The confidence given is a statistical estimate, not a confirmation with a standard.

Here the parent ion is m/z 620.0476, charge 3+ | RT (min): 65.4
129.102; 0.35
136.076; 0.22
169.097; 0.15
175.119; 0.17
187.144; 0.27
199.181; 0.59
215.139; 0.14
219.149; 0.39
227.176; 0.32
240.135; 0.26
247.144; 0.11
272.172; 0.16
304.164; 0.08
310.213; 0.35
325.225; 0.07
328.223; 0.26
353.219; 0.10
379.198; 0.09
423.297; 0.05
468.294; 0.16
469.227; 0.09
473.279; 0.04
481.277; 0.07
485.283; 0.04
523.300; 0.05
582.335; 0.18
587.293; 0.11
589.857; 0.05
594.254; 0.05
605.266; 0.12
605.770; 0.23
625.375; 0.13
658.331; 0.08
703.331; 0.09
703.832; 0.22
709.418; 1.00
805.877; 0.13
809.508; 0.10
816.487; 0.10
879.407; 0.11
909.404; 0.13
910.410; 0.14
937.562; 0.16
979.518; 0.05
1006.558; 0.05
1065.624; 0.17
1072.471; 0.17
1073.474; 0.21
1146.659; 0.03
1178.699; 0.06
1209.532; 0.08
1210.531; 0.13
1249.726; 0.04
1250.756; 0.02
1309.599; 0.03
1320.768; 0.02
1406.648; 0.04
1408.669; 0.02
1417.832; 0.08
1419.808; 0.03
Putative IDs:
1) IITIPAALQQVKNPVPR - 99%
Mods: none; Molecular formula: C85H148N24O22; Calculated monoisotopic mass: 1857.1200 Da; Precursor error: +0.5 ppm; Explained intensity: 58%; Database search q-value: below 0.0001; Observed mass: 1857.121 Da
Marked peaks:
169.097  PA internal
175.119  y1
187.144  IT-28 internal
199.181  a2
215.139  IT internal
227.176  b2
240.135  PAA internal
272.172  y2
310.213  b3-18
328.223  b3
353.219  IPAA internal
423.297  b4-18
468.294  y4
481.277  PAALQ internal
582.335  y5
589.857  y10^2
625.375  y11^2
709.418  y13^2
809.508  y7
816.487  y15^2
937.562  y8
1065.624  y9
1178.699  y10
1249.726  y11
1320.768  y12
1417.832  y13

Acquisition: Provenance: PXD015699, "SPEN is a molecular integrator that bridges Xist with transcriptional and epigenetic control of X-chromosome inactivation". Source organism: Mus musculus. Experimental condition: material: nuclear extract; extract: GFP-trap immunoprecipitate. Proteins were subjected to digestion with trypsin. Mass spectrometer Q Exactive HF-X, fragmentation HCD.